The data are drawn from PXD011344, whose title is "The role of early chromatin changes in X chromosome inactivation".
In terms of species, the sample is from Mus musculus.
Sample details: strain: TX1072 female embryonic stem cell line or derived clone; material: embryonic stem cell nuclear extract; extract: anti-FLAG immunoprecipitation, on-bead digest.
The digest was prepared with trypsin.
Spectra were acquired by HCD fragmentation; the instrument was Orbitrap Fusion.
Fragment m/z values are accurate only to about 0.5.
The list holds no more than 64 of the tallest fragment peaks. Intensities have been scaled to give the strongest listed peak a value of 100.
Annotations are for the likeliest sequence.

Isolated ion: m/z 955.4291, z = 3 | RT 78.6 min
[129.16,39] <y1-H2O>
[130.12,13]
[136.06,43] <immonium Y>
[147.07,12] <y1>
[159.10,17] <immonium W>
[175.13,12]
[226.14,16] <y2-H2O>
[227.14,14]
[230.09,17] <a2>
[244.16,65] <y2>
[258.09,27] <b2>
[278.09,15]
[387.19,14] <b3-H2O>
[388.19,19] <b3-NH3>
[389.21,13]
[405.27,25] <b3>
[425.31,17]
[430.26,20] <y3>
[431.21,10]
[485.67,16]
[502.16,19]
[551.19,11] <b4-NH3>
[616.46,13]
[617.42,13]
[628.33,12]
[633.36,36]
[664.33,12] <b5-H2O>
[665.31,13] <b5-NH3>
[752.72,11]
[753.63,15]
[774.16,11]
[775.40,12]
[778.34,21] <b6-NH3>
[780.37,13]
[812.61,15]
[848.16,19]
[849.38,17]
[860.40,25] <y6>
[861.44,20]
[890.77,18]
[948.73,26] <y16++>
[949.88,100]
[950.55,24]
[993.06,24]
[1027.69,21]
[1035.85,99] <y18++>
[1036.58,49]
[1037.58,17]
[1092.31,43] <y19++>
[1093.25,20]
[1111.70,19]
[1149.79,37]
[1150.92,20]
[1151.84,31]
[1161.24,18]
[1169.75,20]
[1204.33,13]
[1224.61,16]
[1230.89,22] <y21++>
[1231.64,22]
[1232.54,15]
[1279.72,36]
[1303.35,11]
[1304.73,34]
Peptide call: QEFYNISSSDSEDESGKTPWFWPK
Chance of being right: 90%
Could also be: n/a
Modified residues: none | Calculated mass: 2863.2613 Da | Bonds covered: 9 of 23 | Protein match: G-protein coupled receptor-associated sorting protein 1 (Gprasp1, Q5U4C1) | Residues: 241-264 | Species: Mus musculus | Measured neutral mass: 2863.265 Da